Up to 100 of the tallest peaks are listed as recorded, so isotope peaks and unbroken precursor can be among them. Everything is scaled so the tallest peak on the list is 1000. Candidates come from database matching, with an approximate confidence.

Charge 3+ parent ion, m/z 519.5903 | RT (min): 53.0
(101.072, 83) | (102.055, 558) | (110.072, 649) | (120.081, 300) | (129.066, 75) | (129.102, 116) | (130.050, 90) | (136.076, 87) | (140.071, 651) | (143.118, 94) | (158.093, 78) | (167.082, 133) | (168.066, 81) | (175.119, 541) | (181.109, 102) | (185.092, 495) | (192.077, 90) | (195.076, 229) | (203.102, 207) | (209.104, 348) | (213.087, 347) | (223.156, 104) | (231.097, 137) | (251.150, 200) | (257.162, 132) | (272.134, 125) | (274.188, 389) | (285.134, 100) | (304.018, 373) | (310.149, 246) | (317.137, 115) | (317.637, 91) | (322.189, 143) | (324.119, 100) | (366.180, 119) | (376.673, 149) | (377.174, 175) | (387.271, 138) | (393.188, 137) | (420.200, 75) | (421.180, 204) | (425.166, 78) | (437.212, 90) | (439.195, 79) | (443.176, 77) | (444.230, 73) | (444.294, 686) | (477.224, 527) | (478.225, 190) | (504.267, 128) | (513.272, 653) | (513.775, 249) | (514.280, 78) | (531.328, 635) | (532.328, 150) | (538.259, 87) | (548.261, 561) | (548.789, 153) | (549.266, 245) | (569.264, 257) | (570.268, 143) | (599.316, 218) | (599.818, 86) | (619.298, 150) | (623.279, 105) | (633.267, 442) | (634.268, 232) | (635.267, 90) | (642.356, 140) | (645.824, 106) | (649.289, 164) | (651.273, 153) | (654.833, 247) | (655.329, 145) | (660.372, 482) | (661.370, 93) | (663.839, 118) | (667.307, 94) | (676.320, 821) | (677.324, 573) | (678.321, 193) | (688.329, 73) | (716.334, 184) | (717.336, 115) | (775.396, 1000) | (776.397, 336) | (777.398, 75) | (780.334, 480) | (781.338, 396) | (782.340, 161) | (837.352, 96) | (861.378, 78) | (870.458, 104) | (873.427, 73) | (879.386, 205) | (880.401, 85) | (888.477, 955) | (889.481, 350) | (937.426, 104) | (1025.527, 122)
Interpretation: ETETAHLDESGIVR
Estimated confidence: 99%
Other possibilities: nothing close
Precursor mass error: +0.8 ppm; Bond coverage: 12 of 13; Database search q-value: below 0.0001; From protein: Multifunctional fusion protein (rpoB, A0ABN0B7Z4); Species: Helicobacter cinaedi; Precursor neutral mass: 1555.749 Da; Order not fixed by the main ion series: E1-T2
Peak labels: {"775.396": "y7", "888.477": "y8", "444.294": "y4", "513.272": "y9^2+", "110.072": "immonium H", "531.328": "y5", "102.055": "a1", "175.119": "y1", "660.372": "y6", "274.188": "y2", "889.481": "y8 13C", "209.104": "internal AH", "213.087": "b2-H2O", "776.397": "y7 13C", "513.775": "y9^2+ 13C", "654.833": "y12-H2O^2+", "310.149": "internal TAH", "599.316": "y11^2+", "203.102": "a2", "879.386": "b8-H2O", "251.150": "internal HL", "651.273": "b6-H2O", "548.789": "y10^2+", "532.328": "y5 13C", "655.329": "y12-H2O^2+ 13C", "322.189": "internal AHL", "642.356": "y6-H2O", "387.271": "y3", "231.097": "b2", "257.162": "y2-NH3", "504.267": "y9-H2O^2+", "1025.527": "y9", "366.180": "internal HLD", "663.839": "y12^2+", "870.458": "y8-H2O", "223.156": "internal HL-CO", "181.109": "internal AH-CO", "661.370": "y6 13C", "437.212": "internal AHLD", "599.818": "y11^2+ 13C", "439.195": "internal ETAH", "514.280": "y9^2+ 13C2", "158.093": "y1-NH3", "443.176": "b4-H2O", "777.398": "y7 13C2"}
Likely also present: VM[+15.9949]RDDFVGAAGMNR, charge 3, m/z 518.91; its peaks: y3 420.200, y4 477.224, y5 548.261, y6 619.298, b5 633.267, y7 676.320, b6 780.334

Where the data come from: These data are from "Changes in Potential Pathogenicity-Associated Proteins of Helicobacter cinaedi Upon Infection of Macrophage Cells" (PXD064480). The sample is from Helicobacter cinaedi CCUG 18818 = ATCC BAA-847. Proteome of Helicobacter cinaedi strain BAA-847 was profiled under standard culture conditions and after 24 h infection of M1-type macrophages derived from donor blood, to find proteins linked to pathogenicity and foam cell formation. Recorded for this sample: strain: ATCC BAA-847. The protease used was trypsin. MS used: Q Exactive HF.